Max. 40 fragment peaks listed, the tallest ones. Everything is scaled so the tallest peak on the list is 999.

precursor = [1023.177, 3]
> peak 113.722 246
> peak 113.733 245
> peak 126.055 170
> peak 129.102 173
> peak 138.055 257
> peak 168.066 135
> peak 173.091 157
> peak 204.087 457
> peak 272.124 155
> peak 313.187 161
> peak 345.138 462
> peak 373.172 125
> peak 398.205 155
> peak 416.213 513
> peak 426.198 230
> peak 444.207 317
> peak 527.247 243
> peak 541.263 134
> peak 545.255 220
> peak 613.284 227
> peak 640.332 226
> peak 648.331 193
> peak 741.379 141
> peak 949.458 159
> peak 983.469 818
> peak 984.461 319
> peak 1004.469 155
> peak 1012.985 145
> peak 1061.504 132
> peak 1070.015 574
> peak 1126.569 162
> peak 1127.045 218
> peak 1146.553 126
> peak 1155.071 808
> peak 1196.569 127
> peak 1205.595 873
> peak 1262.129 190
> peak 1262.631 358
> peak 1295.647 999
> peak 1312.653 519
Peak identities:
613.284 y5
983.469 y9
1295.647 y12 +PSK
648.331 y12++
1012.985 y19++
1070.015 y20++ +N
1126.569 y21++ +I
1155.071 y22++ +G
1205.595 y23++ +T
1262.129 y24++ +L
1312.653 y25++ +T
173.091 b2 +AT
345.138 b4 +DG
444.207 b5 +V
545.255 b6 +T
129.102 y1-H2O
1004.469 y19-NH3++
1061.504 y20-NH3++
1146.553 y22-NH3++
1196.569 y23-H2O++
426.198 b5-H2O
527.247 b6-H2O
640.332 b7-H2O
741.379 b8-H2O
1262.631 b26-H2O++
416.213 a5
272.124 internal DGV
313.187 internal PSK
373.172 internal TDGV
Peptide: ATDGVTLTGINQTGDQSLPSKPSSVSSYEK [strong, 90%]
Intensity explained: 79% | Bonds covered: 12 of 29 | Protein: Isoform 2 of Protein kinase C and casein kinase substrate in neurons protein 2 (PACSIN2, Q9UNF0-2) | Location: 320-349 | Taxon: Homo sapiens | Observed mass: 3066.509 Da

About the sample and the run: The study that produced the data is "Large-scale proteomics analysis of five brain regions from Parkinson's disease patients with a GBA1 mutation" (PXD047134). Source organism: Homo sapiens. The sample: material: brain tissue; clinical group: idiopathic Parkinson's disease. Protein digestion was performed with trypsin. Setup: Q Exactive HF, HCD.